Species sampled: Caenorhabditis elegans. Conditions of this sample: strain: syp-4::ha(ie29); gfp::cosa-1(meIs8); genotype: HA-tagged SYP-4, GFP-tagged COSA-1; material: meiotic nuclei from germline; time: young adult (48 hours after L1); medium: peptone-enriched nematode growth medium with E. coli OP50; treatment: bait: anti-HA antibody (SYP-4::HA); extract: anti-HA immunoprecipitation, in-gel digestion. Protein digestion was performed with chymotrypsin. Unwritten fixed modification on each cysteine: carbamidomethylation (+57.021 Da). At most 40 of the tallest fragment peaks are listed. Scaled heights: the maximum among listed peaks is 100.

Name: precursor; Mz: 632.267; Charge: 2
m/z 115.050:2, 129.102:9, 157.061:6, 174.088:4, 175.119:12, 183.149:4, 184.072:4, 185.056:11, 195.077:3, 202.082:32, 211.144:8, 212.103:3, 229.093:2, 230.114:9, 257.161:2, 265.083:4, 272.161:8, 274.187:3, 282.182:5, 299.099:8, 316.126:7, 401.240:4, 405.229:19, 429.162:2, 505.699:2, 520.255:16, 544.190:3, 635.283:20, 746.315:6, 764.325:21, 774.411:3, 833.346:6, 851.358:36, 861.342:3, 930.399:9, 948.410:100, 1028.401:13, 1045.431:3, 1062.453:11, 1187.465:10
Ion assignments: 174.088 (a2), 175.119 (y1), 184.072 (b2-H2O), 185.056 (b2-NH3), 202.082 (b2), 212.103 (internal NP), 229.093 (internal NN), 257.161 (y2-NH3), 274.187 (y2), 299.099 (b3-NH3), 316.126 (b3), 405.229 (y3), 429.162 (internal PSED), 520.255 (y4), 544.190 (internal PSEDD), 635.283 (y5), 746.315 (y6-H2O), 764.325 (y6), 833.346 (y7-H2O), 851.358 (y7), 930.399 (y8-H2O), 948.410 (y8), 1045.431 (y9-NH3), 1062.453 (y9)
Peptide call: SNNPSEDDMVR
Estimated probability: 0.99
Next best: -
Formula: C48H78N16O22S
Calculated monoisotopic mass: 1262.5197 Da
Bond coverage: 9 of 10
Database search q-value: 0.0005
From protein: Importin subunit alpha-2 (ima-2, P91276)
Protein positions: 98-108
Species: Caenorhabditis elegans
Precursor neutral mass: 1262.519 Da
Termini: one end was not made by the enzyme